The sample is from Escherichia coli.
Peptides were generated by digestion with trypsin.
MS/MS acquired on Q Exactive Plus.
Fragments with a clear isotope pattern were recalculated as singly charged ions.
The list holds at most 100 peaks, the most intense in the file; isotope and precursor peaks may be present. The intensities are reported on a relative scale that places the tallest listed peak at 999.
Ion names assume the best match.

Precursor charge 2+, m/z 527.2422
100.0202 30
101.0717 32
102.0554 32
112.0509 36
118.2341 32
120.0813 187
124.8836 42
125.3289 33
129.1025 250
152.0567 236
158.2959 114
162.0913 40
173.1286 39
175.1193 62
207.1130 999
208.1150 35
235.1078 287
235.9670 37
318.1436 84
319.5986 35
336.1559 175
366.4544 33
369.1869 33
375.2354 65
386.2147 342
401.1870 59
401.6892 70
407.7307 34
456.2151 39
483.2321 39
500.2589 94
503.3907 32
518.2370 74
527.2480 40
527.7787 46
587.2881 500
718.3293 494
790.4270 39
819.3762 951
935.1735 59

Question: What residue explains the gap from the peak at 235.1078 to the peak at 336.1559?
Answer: Observed difference: 101.0481. Matching residue: threonine (T). Residue mass: 101.0477.

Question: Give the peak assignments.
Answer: 175.1193 y1 +R, 386.2147 y3 +PN, 500.2589 y4 +N, 587.2881 y5 +S, 718.3293 y6 +M, 819.3762 y7 +T, 235.1078 b2 +SF, 336.1559 b3 +T, 369.1869 y3-NH3, 483.2321 y4-NH3, 401.1870 y7-H2O(2+), 318.1436 b3-H2O, 207.1130 a2, 518.2370 prec-H2O(2+), 120.0813 imm F, 208.1150 a2+i

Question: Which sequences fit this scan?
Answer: {"SFTMSNPNR": 0.99}

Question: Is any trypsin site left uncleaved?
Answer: No missed sites.

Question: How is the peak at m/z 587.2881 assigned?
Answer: The ion at m/z 587.2881 is y5, corresponding to the last 5 residues (SNPNR), charge 1+.

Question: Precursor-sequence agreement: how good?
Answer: That is an error of -1.0 ppm, since the calculated m/z is 527.2427.

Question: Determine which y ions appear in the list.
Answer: y1, y3, y4, y5, y6 and y7.